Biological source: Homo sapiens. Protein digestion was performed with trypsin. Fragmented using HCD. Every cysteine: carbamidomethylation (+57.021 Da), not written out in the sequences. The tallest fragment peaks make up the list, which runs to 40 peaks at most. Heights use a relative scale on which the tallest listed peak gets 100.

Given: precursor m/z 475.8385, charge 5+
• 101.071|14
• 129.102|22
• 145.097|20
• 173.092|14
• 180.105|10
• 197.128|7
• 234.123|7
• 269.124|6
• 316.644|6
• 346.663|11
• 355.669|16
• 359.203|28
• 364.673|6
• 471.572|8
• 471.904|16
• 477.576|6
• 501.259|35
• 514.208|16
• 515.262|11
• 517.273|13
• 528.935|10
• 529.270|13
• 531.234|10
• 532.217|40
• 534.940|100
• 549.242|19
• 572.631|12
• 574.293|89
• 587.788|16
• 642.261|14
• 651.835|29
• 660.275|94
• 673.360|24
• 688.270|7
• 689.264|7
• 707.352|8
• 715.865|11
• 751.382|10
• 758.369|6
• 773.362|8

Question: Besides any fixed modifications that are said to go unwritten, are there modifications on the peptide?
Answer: No modifications to list.

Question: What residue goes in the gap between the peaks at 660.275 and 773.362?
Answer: Between the peaks lies a gap of 113.087, matching leucine or isoleucine (L/I), for which the residue mass is 113.084.

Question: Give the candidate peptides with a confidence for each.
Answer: ERMDQITAQKEEDKVGGTPSR
Match confidence: secure, 99%

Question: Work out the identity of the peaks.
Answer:
534.940	y15+++
660.275	b5+
574.293	y6+
532.217	b4+
501.259	y14+++
651.835	y12++
359.203	y3+
673.360	y7+
145.097	internal TA-CO
587.788	y11++
514.208	b4-H2O+
101.071	Q immonium
173.092	internal TA
642.261	b5-H2O+
517.273	y5+
572.631	y16+++
715.865	y13++
751.382	y14++
180.105	y3++
531.234	internal RMDQ
773.362	b6+
707.352	y13-NH3++
477.576	y13+++
269.124	b2-NH3+

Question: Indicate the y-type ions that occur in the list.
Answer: y3, y5, y6, y7, y11, y12, y13, y14, y15 and y16.

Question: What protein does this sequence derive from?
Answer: Synaptopodin-2 (SYNPO2, Q9UMS6), residues 500 to 520.